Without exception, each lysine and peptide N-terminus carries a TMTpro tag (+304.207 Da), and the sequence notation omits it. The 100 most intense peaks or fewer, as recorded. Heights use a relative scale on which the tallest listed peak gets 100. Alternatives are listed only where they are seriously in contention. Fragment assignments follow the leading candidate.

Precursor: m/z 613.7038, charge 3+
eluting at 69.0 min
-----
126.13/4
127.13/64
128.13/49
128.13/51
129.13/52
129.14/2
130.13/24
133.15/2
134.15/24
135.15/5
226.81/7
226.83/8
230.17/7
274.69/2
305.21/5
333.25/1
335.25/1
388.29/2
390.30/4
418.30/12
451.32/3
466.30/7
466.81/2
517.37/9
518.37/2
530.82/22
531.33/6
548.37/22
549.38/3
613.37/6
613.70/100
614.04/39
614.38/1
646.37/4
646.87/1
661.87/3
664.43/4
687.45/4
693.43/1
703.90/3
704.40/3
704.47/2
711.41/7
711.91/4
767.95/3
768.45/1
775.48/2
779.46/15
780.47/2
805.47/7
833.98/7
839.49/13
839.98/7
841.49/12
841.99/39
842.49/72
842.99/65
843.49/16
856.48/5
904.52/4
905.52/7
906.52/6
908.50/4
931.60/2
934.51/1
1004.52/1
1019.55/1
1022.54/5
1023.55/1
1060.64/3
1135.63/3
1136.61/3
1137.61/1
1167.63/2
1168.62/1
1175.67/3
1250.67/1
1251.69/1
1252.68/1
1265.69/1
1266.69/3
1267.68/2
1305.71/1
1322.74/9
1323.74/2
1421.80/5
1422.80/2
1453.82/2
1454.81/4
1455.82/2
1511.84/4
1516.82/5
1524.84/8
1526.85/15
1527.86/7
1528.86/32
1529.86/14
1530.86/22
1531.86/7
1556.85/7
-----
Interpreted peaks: 613.70 parent^3+ | 127.13 tag reporter | 129.13 tag reporter | 128.13 tag reporter | 128.13 tag reporter | 614.04 parent^3+ isotope | 134.15 tag reporter | 130.13 tag reporter | 548.37 y2 | 530.82 y6^2+ | 779.46 b4 | 418.30 b1 | 517.37 b2 | 1322.74 y8 | 711.41 y9^2+ | 466.30 y5^2+ | 531.33 y6^2+ isotope | 1421.80 y9 | 135.15 tag reporter | 305.21 intact tag | 1022.54 b6 | 687.45 y3-NH3 | 664.43 b3 | 646.37 b8^2+ | 908.50 b5 | 390.30 a1 | 126.13 tag reporter | 711.91 y9^2+ isotope | 451.32 y1 | 1175.67 y7 | 1060.64 y6 | 1135.63 b7 | 661.87 y8^2+ | 549.38 y2 isotope | 1422.80 y9 isotope | 274.69 y2^2+ | 780.47 b4 isotope | 1323.74 y8 isotope | 133.15 tag reporter | 129.14 tag reporter | 466.81 y5^2+ isotope | 931.60 y5 | 704.47 y3 | 518.37 b2 isotope | 1305.71 y8-NH3 | 646.87 b8^2+ isotope | 1023.55 b6 isotope
Possible sequences:
* LVFDENLRPK, probability 0.99
PTMs: only the fixed ones
Explained intensity: 57%
Bonds covered: 9 of 9
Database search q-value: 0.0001
Residues whose order the peaks leave open: none

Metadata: Enzyme: trypsin. MS used: Orbitrap Fusion Lumos.